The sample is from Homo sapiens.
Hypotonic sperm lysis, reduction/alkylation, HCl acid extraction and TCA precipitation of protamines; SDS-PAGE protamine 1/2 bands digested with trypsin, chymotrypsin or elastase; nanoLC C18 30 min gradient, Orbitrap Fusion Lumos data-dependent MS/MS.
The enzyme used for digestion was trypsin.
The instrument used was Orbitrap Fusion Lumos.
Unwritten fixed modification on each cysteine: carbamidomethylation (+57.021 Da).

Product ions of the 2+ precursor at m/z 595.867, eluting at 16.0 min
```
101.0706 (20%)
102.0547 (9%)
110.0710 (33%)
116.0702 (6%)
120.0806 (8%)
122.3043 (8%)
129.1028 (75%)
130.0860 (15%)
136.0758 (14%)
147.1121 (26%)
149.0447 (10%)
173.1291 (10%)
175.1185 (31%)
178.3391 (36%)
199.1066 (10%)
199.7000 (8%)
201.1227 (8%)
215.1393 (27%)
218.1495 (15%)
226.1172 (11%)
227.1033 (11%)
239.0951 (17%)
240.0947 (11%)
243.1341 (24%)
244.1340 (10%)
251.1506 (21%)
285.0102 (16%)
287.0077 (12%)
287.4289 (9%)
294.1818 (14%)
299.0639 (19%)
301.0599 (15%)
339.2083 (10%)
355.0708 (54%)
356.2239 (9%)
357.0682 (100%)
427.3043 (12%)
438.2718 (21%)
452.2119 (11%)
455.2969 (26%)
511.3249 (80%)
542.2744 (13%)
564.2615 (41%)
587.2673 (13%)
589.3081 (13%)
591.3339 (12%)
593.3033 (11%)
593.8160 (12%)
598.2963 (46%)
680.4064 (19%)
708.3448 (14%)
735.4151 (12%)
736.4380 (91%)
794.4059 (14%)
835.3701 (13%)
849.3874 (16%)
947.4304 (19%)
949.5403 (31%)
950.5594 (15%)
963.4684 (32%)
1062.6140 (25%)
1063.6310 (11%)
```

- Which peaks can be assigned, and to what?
  736.4380: y7 | 511.3249: y5 | 129.1028: y1-H2O | 949.5403: y9 | 147.1121: y1 | 455.2969: b4 | 1062.6140: y10 | 438.2718: b4-NH3 | 101.0706: imm. Q | 680.4064: b6 | 218.1495: y2 | 130.0860: y1-NH3 | 294.1818: internal PPV | 427.3043: a4 | 339.2083: b3-NH3 | 356.2239: b3 | 201.1227: y2-NH3

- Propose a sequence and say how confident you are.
  KLNVPQPPVAK
Reliability: 99%
Lower-ranked matches: none

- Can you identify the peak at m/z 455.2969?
  The ion observed at m/z 455.2969 is b4. It represents the first 4 residues (KLNV), charge 1+.

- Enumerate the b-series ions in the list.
  b3, b4 and b6.

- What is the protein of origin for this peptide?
  Coiled-coil domain-containing protein 200 (CCDC200, A0A1B0GVQ3), residues 56 to 66.